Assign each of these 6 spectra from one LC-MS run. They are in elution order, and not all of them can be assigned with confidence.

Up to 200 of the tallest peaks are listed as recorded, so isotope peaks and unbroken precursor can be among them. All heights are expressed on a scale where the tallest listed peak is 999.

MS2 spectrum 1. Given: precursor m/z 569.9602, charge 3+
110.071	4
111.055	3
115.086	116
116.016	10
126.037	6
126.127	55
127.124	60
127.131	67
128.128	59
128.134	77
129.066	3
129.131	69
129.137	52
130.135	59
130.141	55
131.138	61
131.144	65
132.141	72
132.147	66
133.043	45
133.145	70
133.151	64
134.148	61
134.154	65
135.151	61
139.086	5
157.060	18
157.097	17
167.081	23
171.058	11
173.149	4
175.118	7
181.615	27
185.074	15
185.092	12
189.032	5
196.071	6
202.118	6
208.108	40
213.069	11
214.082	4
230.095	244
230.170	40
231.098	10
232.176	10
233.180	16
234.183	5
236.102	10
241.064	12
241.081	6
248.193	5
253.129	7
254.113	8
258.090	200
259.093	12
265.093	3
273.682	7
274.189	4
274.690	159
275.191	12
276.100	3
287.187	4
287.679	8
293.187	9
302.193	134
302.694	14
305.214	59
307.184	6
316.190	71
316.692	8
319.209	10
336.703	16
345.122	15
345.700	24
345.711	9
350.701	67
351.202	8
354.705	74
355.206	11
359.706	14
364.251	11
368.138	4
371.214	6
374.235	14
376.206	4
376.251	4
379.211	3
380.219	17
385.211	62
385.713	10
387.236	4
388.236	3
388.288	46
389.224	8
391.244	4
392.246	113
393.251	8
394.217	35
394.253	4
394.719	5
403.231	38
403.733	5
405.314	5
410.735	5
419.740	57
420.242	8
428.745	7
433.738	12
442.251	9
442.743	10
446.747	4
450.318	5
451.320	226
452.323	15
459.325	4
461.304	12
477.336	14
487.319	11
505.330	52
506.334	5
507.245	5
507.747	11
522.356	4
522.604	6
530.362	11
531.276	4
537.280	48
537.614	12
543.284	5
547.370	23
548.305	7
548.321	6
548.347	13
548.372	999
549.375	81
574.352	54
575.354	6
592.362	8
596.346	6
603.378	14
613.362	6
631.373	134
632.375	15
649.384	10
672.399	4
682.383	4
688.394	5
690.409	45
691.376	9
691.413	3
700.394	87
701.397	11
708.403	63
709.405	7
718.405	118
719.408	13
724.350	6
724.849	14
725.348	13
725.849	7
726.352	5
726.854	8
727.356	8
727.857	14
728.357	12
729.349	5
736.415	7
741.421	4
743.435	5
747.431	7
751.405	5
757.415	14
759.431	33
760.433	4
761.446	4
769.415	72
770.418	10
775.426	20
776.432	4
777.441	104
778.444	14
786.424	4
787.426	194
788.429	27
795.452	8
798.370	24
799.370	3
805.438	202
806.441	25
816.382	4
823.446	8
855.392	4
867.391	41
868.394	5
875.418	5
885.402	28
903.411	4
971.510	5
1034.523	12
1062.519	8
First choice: (+304.21)-SLS(+79.97)GSSPC(+57.02)PK(+304.21)
P(correct): 0.90
Other contenders: (+304.21)-SLSGS(+79.97)SPC(+57.02)PK(+304.21) (0.05)
Annotated peaks (top candidate): reporter = 126.127, reporter = 127.124, reporter = 127.131, reporter = 128.128, reporter = 128.134, reporter = 129.131, reporter = 129.137, reporter = 130.135, reporter = 130.141, reporter = 131.138, reporter = 131.144, reporter = 132.141, reporter = 132.147, imm C(cam) = 133.043, reporter = 133.145, reporter = 133.151, reporter = 134.148, reporter = 134.154, reporter = 135.151, int SP-CO = 157.097, int SP-H2O = 167.081, int SP = 185.092, int PC(+57.02)-CO = 230.095, int PC(+57.02)-CO iso1 = 231.098, int PC(+57.02) = 258.090, int PC(+57.02) iso1 = 259.093, y2^2 = 274.690, y2^2 iso1 = 275.191, tag ion = 305.214, int SPC(+57.02) = 345.122, y3^2 = 354.705, y3^2 iso1 = 355.206, a1 = 364.251, b1 = 392.246, b1 iso1 = 393.251, b1 iso2 = 394.253, y4^2 = 403.231, y4^2 iso1 = 403.733, y5^2 = 446.747, y1 = 451.320, y1 iso1 = 452.323, a2 = 477.336, b2-H2O = 487.319, b2 = 505.330, b2 iso1 = 506.334, y2-H2O = 530.362, y2 = 548.372, y2 iso1 = 549.375, b3-H3PO4 = 574.352, b3-H3PO4 iso1 = 575.354, b4-H3PO4 = 631.373, b4-H3PO4 iso1 = 632.375, y3-NH3 = 691.376, y3 = 708.403, y3 iso1 = 709.405, b5-H3PO4 = 718.405, b5-H3PO4 iso1 = 719.408, b4 = 729.349, b5-H2O = 798.370, b5-H2O iso1 = 799.370, b6-H3PO4 = 805.438, b6-H3PO4 iso1 = 806.441, b5 = 816.382, a6 = 875.418, b6-H2O = 885.402, b6 = 903.411, b8-H3PO4 = 1062.519

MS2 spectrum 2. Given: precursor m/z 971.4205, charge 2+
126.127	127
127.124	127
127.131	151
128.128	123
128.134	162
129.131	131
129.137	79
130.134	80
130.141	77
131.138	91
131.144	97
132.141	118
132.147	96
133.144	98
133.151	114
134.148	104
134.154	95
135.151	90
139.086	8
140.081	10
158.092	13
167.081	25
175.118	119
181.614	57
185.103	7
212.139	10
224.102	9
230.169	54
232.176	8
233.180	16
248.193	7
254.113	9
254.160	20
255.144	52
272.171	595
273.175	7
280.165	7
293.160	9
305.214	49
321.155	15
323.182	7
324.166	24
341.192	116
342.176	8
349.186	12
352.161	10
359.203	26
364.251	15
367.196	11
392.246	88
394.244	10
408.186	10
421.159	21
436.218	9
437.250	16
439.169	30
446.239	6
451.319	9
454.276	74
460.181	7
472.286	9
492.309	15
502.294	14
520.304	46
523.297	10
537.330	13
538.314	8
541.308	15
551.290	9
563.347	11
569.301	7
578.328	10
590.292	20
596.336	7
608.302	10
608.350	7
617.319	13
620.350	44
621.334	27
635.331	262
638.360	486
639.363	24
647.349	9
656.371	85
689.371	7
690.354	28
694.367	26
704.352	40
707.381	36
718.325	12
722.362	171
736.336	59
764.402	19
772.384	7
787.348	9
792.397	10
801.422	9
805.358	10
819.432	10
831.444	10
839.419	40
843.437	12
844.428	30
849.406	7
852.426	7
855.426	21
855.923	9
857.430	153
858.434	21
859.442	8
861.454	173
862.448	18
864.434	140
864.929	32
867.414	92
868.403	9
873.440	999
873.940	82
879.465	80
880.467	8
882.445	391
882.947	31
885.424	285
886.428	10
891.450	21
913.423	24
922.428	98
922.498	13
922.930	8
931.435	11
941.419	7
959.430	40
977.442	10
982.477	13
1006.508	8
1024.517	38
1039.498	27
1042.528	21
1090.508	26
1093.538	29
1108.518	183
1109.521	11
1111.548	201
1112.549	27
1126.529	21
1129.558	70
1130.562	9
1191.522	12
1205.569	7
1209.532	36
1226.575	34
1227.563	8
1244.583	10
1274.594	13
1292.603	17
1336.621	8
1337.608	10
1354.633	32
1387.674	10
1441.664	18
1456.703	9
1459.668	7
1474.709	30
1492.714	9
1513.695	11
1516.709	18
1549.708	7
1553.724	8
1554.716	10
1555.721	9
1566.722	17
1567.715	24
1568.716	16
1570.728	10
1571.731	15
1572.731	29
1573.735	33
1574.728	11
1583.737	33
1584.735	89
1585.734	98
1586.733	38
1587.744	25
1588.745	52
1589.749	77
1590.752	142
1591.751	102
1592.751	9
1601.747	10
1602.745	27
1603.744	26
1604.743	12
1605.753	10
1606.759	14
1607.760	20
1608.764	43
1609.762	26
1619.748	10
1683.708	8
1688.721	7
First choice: (+304.21)-SQDSYPGS(+79.97)PSLS(+79.97)PR
P(correct): 0.99
Annotated peaks: reporter = 126.127, reporter = 127.124, reporter = 127.131, reporter = 128.128, reporter = 128.134, reporter = 129.131, reporter = 129.137, reporter = 130.134, reporter = 130.141, reporter = 131.138, reporter = 131.144, reporter = 132.141, reporter = 132.147, reporter = 133.144, reporter = 133.151, reporter = 134.148, reporter = 134.154, reporter = 135.151, y1-NH3 = 158.092, y1 = 175.118, y2-H2O = 254.160, y2-NH3 = 255.144, y2 = 272.171, y2 iso1 = 273.175, tag ion = 305.214, y3-H3PO4 = 341.192, a1 = 364.251, b1 = 392.246, y3-H2O = 421.159, y3 = 439.169, y4-H3PO4 = 454.276, a2 = 492.309, b2-H2O = 502.294, b2 = 520.304, y5-H3PO4 = 541.308, b3-H2O = 617.319, b3 = 635.331, y6-H3PO4 = 638.360, y6-H3PO4 iso1 = 639.363, a4 = 694.367, b4-H2O = 704.352, y6-H2O = 718.325, b4 = 722.362, y6 = 736.336, y7-H3PO4 = 805.358, a5 = 857.430, a5 iso1 = 858.434, a5 iso2 = 859.442, b5-H2O = 867.414, b5-NH3 = 868.403, b5 = 885.424, b5 iso1 = 886.428, precursor-H3PO4^2 = 922.428, precursor-H3PO4^2 iso1 = 922.930, y9-H3PO4 = 959.430, b6 = 982.477, b7 = 1039.498, b8-H3PO4 = 1108.518, b8-H3PO4 iso1 = 1109.521, b9-H3PO4 = 1205.569, y11-H3PO4 = 1209.532, b10-H3PO4 = 1292.603

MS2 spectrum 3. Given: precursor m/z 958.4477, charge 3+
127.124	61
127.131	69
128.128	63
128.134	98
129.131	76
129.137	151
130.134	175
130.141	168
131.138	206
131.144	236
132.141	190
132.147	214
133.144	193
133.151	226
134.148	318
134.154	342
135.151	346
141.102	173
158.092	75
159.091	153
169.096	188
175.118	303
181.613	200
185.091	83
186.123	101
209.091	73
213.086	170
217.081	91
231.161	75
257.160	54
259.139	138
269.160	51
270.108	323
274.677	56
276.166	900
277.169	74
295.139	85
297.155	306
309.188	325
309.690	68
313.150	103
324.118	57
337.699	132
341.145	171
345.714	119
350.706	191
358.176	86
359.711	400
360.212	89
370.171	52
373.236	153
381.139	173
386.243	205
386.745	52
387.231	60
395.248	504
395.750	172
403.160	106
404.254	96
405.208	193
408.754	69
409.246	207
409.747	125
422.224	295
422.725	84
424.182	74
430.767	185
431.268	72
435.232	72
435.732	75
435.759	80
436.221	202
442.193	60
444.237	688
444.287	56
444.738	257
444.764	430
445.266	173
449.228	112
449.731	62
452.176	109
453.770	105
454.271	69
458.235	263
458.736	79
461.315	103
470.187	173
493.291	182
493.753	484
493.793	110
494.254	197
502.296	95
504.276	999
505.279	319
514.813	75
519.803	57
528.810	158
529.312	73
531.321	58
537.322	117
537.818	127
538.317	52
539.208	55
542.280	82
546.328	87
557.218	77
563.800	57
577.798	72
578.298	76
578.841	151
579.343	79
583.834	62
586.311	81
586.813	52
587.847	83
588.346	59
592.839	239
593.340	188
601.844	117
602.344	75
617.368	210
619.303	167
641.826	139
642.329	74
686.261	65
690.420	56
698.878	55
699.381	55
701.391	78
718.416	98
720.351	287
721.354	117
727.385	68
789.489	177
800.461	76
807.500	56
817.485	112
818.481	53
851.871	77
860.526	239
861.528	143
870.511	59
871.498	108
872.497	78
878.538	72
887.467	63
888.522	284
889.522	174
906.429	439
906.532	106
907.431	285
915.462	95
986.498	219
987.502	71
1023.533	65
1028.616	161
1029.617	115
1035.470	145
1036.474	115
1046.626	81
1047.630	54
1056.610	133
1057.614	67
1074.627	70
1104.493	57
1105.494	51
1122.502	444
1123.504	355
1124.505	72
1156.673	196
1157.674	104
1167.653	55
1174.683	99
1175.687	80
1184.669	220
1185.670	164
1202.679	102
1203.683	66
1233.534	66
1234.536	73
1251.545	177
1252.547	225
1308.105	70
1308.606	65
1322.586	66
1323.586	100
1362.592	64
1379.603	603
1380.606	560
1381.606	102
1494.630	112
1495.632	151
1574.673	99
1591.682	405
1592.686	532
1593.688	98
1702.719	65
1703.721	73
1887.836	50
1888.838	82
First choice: (+304.21)-RSS(+79.97)TVAPAQPDGAESEWTDVETR
P(correct): 0.75
Other contenders: (+304.21)-RS(+79.97)STVAPAQPDGAESEWTDVETR (0.25)
Annotated peaks (top candidate): reporter = 127.124, reporter = 127.131, reporter = 128.128, reporter = 128.134, reporter = 129.131, reporter = 129.137, reporter = 130.134, reporter = 130.141, reporter = 131.138, reporter = 131.144, reporter = 132.141, reporter = 132.147, reporter = 133.144, reporter = 133.151, reporter = 134.148, reporter = 134.154, reporter = 135.151, int AP-CO = 141.102, y1-NH3 = 158.092, imm W = 159.091, int AP = 169.096, y1 = 175.118, int PD-CO = 185.091, int PD = 213.086, int ES = 217.081, b1^2 = 231.161, y2-NH3 = 259.139, int PDG = 270.108, b2^2 = 274.677, y2 = 276.166, y2 iso1 = 277.169, int PAQ = 297.155, b3-H3PO4^2 = 309.188, b3-H3PO4^2 iso1 = 309.690, int QPD = 341.145, b3^2 = 358.176, b4-H3PO4^2 = 359.711, b4-H3PO4^2 iso1 = 360.212, int SEW = 403.160, y3 = 405.208, b5-H3PO4^2 = 409.246, b5-H3PO4^2 iso1 = 409.747, b6-H3PO4^2 = 444.764, b6-H3PO4^2 iso1 = 445.266, b5-H2O^2 = 449.228, b5-H2O^2 iso1 = 449.731, b5^2 = 458.235, b5^2 iso1 = 458.736, b1 = 461.315, int PDGAE = 470.187, b7-H3PO4^2 = 493.291, b6^2 = 493.753, b7-H3PO4^2 iso1 = 493.793, b6^2 iso1 = 494.254, y4 = 504.276, y4 iso1 = 505.279, b8-H3PO4^2 = 528.810, b8-H3PO4^2 iso1 = 529.312, b2-NH3 = 531.321, b7^2 = 542.280, int PDGAES = 557.218, b8^2 = 577.798, b8^2 iso1 = 578.298, b9-H3PO4^2 = 592.839, b9-H3PO4^2 iso1 = 593.340, b3-H3PO4 = 617.368, y5 = 619.303, b9^2 = 641.826, b9^2 iso1 = 642.329, b11-H3PO4^2 = 698.878, b11-H3PO4^2 iso1 = 699.381, b4-H3PO4 = 718.416, y6 = 720.351, y6 iso1 = 721.354, b12-H3PO4^2 = 727.385, b5-H3PO4 = 817.485, b5-H3PO4 iso1 = 818.481, a5 = 887.467, b6-H3PO4 = 888.522, b6-H3PO4 iso1 = 889.522, y7 = 906.429, y7 iso1 = 907.431, b5 = 915.462, b6 = 986.498, b6 iso1 = 987.502, y8 = 1035.470, y8 iso1 = 1036.474, b8-H3PO4 = 1056.610, b8-H3PO4 iso1 = 1057.614, y9-H2O = 1104.493, y9-H2O iso1 = 1105.494, y9 = 1122.502, y9 iso1 = 1123.504, y9 iso2 = 1124.505, b9-H3PO4 = 1184.669, b9-H3PO4 iso1 = 1185.670, y10-H2O = 1233.534, y10-H2O iso1 = 1234.536, y10 = 1251.545, y10 iso1 = 1252.547, y11 = 1322.586, y11 iso1 = 1323.586, y12 = 1379.603, y12 iso1 = 1380.606, y12 iso2 = 1381.606, y13 = 1494.630, y13 iso1 = 1495.632, y14 = 1591.682, y14 iso1 = 1592.686, y14 iso2 = 1593.688, y15-NH3 = 1702.719, y15-NH3 iso1 = 1703.721, y17 = 1887.836, y17 iso1 = 1888.838

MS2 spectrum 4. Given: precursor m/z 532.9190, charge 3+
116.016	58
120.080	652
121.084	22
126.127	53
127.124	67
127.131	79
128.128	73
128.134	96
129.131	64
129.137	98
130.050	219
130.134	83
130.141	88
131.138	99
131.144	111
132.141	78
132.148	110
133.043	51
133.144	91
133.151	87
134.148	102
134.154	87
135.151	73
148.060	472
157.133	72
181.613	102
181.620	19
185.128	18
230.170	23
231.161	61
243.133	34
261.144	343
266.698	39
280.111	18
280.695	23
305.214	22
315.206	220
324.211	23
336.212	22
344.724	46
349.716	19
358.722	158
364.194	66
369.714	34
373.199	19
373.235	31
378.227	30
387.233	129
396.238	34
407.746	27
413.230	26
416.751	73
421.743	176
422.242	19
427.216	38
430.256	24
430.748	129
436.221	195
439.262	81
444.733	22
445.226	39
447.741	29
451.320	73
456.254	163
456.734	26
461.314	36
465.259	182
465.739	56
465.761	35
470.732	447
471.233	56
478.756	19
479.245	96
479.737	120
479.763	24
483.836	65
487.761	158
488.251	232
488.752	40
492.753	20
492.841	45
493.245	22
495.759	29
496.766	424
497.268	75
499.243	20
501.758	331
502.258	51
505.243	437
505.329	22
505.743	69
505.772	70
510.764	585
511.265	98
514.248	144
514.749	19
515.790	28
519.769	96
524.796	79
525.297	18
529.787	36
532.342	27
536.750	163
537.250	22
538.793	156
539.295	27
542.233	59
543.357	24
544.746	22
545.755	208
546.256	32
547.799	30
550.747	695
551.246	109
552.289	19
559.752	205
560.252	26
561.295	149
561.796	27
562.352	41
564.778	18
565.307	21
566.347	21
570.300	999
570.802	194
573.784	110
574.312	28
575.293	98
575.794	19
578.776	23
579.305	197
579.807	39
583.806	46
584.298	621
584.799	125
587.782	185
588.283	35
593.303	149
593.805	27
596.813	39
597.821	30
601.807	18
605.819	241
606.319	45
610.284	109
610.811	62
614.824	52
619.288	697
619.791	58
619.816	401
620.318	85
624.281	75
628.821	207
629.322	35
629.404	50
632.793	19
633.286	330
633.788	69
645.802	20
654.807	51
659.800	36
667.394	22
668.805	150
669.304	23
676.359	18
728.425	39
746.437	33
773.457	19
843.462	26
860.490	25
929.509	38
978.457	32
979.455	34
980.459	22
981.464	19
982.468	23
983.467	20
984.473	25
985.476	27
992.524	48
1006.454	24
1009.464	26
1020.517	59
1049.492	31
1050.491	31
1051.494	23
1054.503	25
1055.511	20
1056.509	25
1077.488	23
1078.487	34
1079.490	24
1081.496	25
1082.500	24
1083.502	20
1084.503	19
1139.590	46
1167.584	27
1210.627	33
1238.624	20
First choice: (+304.21)-RVS(+79.97)SGSC(+57.02)FALE
P(correct): 0.95
Annotated peaks: imm F = 120.080, imm F iso1 = 121.084, reporter = 126.127, reporter = 127.124, reporter = 127.131, reporter = 128.128, reporter = 128.134, reporter = 129.131, reporter = 129.137, y1-H2O = 130.050, reporter = 130.134, reporter = 130.141, reporter = 131.138, reporter = 131.144, reporter = 132.141, reporter = 132.148, imm C(cam) = 133.043, reporter = 133.144, reporter = 133.151, reporter = 134.148, reporter = 134.154, reporter = 135.151, y1 = 148.060, int AL-CO = 157.133, int AL = 185.128, b1^2 = 231.161, y2-H2O = 243.133, y2 = 261.144, b2^2 = 280.695, tag ion = 305.214, b3-H3PO4^2 = 315.206, b4-H3PO4^2 = 358.722, b3^2 = 364.194, b5-H3PO4^2 = 387.233, b5-H2O^2 = 427.216, b6-H3PO4^2 = 430.748, b5^2 = 436.221, b1 = 461.314, b6-H2O^2 = 470.732, b6-H2O^2 iso1 = 471.233, y4 = 479.245, b6^2 = 479.737, b7-H3PO4^2 = 510.764, b7-H3PO4^2 iso1 = 511.265, b2-NH3 = 543.357, b7-H2O^2 = 550.747, b7-H2O^2 iso1 = 551.246, b7^2 = 559.752, b7^2 iso1 = 560.252, b8-H3PO4^2 = 584.298, b8-H3PO4^2 iso1 = 584.799, b9-H3PO4^2 = 619.816, b9-H3PO4^2 iso1 = 620.318, b8-H2O^2 = 624.281, b3-H3PO4 = 629.404, b8^2 = 633.286, b8^2 iso1 = 633.788, b9-H2O^2 = 659.800, b9^2 = 668.805, b9^2 iso1 = 669.304, b10-H3PO4^2 = 676.359, b5-H3PO4 = 773.457, b6-H3PO4 = 860.490, b7-H3PO4 = 1020.517, b8-H3PO4 = 1167.584, b9-H3PO4 = 1238.624

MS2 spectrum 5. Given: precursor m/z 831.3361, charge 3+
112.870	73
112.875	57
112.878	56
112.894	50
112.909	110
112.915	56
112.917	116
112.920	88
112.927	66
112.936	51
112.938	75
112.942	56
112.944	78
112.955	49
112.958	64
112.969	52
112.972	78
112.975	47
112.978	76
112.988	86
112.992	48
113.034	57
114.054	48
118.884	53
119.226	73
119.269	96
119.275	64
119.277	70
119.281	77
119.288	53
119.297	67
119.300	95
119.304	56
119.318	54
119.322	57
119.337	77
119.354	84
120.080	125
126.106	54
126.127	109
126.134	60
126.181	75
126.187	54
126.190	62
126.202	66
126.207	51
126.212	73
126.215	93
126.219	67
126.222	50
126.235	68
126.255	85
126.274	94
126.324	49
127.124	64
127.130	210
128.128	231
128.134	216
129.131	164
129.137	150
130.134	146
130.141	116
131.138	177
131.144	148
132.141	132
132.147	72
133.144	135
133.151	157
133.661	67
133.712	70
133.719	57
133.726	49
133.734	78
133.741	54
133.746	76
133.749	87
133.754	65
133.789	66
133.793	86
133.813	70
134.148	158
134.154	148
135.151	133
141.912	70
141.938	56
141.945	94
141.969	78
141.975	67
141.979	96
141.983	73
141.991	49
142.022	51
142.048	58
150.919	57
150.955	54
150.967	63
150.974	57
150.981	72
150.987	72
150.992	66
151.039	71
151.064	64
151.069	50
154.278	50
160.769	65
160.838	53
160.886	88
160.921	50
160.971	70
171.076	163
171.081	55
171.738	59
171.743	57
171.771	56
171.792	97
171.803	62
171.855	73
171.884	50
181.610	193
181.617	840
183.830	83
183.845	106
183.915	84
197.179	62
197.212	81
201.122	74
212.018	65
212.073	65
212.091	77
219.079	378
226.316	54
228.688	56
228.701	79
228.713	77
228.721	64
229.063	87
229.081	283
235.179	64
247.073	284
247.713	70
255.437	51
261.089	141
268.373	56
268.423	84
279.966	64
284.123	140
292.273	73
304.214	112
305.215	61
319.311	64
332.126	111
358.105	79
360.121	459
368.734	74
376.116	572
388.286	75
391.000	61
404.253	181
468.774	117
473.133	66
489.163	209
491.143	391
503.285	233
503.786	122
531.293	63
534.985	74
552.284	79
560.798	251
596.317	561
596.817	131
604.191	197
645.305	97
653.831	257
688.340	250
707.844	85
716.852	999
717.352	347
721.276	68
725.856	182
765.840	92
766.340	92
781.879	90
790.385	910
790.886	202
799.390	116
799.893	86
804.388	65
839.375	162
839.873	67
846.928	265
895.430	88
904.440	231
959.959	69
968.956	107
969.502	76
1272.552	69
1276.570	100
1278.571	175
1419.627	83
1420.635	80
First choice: (+42.01)-ADMEDLFGS(+79.97)DADS(+79.97)EAERK(+304.21)
P(correct): 0.99
Annotated peaks: b1 = 114.054, imm F = 120.080, reporter = 126.127, reporter = 126.134, reporter = 127.124, reporter = 127.130, reporter = 128.128, reporter = 128.134, reporter = 129.131, reporter = 129.137, reporter = 130.134, reporter = 130.141, reporter = 131.138, reporter = 131.144, reporter = 132.141, reporter = 132.147, reporter = 133.144, reporter = 133.151, reporter = 134.148, reporter = 134.154, reporter = 135.151, b2 = 229.081, y2^2 = 304.214, tag ion = 305.215, a3 = 332.126, int DME-H2O = 358.105, b3 = 360.121, y3^2 = 368.734, int DME = 376.116, y4^2 = 404.253, y5^2 = 468.774, b4 = 489.163, int DMED = 491.143, y6-H3PO4^2 = 503.285, y6-H3PO4^2 iso1 = 503.786, y7-H3PO4^2 = 560.798, y8-H3PO4^2 = 596.317, y8-H3PO4^2 iso1 = 596.817, b5 = 604.191, y8^2 = 645.305, y9-H3PO4^2 = 653.831, y11-H3PO4^2 = 765.840, y11-H3PO4^2 iso1 = 766.340, y12-H3PO4^2 = 839.375, y12-H3PO4^2 iso1 = 839.873

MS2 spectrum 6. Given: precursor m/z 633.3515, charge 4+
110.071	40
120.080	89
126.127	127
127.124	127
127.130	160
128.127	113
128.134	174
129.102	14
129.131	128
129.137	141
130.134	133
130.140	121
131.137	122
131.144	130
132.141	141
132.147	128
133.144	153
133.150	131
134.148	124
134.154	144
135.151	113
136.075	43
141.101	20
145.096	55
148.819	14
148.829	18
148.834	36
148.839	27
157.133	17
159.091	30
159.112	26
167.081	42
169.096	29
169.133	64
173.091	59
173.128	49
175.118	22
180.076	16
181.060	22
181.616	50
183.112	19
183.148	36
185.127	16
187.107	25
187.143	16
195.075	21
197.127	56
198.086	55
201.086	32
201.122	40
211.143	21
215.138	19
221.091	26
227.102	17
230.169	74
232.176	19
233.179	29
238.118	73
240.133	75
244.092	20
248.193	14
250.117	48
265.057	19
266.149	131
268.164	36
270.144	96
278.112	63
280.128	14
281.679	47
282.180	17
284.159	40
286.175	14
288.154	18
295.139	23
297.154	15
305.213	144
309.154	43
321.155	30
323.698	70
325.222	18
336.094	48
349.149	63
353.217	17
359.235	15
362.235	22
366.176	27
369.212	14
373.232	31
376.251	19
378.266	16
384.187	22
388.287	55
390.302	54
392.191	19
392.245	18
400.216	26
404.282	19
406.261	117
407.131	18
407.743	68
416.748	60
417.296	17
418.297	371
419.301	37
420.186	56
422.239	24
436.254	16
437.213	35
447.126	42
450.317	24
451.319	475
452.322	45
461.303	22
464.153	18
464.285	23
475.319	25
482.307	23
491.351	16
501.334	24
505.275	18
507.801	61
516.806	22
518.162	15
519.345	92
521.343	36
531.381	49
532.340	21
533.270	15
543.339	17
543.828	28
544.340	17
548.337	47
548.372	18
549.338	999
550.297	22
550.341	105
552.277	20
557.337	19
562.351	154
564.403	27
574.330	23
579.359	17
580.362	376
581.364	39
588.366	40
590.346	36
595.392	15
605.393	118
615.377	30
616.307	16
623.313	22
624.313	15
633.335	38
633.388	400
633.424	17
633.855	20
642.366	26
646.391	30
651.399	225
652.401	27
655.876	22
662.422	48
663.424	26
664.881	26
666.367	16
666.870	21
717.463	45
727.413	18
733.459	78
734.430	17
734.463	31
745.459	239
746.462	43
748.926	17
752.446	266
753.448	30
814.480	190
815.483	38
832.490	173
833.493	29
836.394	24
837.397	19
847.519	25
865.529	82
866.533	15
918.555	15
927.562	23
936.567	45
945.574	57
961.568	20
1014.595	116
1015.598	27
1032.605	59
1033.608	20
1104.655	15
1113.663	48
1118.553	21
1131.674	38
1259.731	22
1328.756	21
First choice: (+304.21)-LMPVSLSVQS(+79.97)PAALTAEK(+304.21)
P(correct): 0.98
Annotated peaks: reporter = 126.127, reporter = 127.124, reporter = 127.130, reporter = 128.127, reporter = 128.134, reporter = 129.131, reporter = 129.137, reporter = 130.134, reporter = 130.140, reporter = 131.137, reporter = 131.144, reporter = 132.141, reporter = 132.147, reporter = 133.144, reporter = 133.150, reporter = 134.148, reporter = 134.154, reporter = 135.151, int PA-CO = 141.101, int TA-CO = 145.096, int AL-CO = 157.133, int VS-CO = 159.112, int PA = 169.096, int PV-CO = 169.133, int TA = 173.091, int SL-CO = 173.128, int SL-H2O = 183.112, int AL = 185.127, int VS = 187.107, int LT-CO = 187.143, int PV = 197.127, int AE = 201.086, int SL = 201.122, int LT = 215.138, int PAA = 240.133, int S(+79.97)P = 265.057, int PVS-H2O = 266.149, int ALT-H2O = 268.164, int SLS-H2O = 270.144, y2-H2O^2 = 281.679, y2-H2O^2 iso1 = 282.180, int PVS = 284.159, int ALT = 286.175, int SLS = 288.154, tag ion = 305.213, int S(+79.97)PA = 336.094, int PAAL = 353.217, a1 = 390.302, int S(+79.97)PAA = 407.131, b1 = 418.297, b1 iso1 = 419.301, y1 = 451.319, y1 iso1 = 452.322, int QS(+79.97)PA = 464.153, a2 = 521.343, y8-H2O^2 = 543.828, b2 = 549.338, b2 iso1 = 550.341, y2-H2O = 562.351, y2 = 580.362, y2 iso1 = 581.364, y3-H2O = 633.388, b3 = 646.391, y3 = 651.399, y3 iso1 = 652.401, a4 = 717.463, y4-H2O = 734.430, b4 = 745.459, b4 iso1 = 746.462, y4 = 752.446, y4 iso1 = 753.448, b5-H2O = 814.480, b5-H2O iso1 = 815.483, b5 = 832.490, b5 iso1 = 833.493, y5-H2O = 847.519, y5 = 865.529, y5 iso1 = 866.533, y6-H2O = 918.555, b6-H2O = 927.562, y6 = 936.567, b6 = 945.574, b7-H2O = 1014.595, b7-H2O iso1 = 1015.598, b7 = 1032.605, b7 iso1 = 1033.608, y8 = 1104.655, b8-H2O = 1113.663, b8 = 1131.674, b9 = 1259.731, b10-H3PO4 = 1328.756

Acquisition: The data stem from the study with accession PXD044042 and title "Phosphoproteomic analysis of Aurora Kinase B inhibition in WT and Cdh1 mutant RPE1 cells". The analysed material came from Homo sapiens. The study asks how inhibition of Aurora kinase B with barasertib changes protein phosphorylation in wild-type and Cdh1 mutant RPE1 cells. Conditions were multiplexed with TMT16 labelling, and phosphopeptides were enriched and analysed; both runs hold the pooled labelled mix. Conditions of this sample: strain: RPE1; material: cells; tmt mix: wild type and Cdh1 mutant, barasertib and untreated. The protease here was trypsin. Precursors were fragmented using HCD; instrument: Orbitrap Eclipse.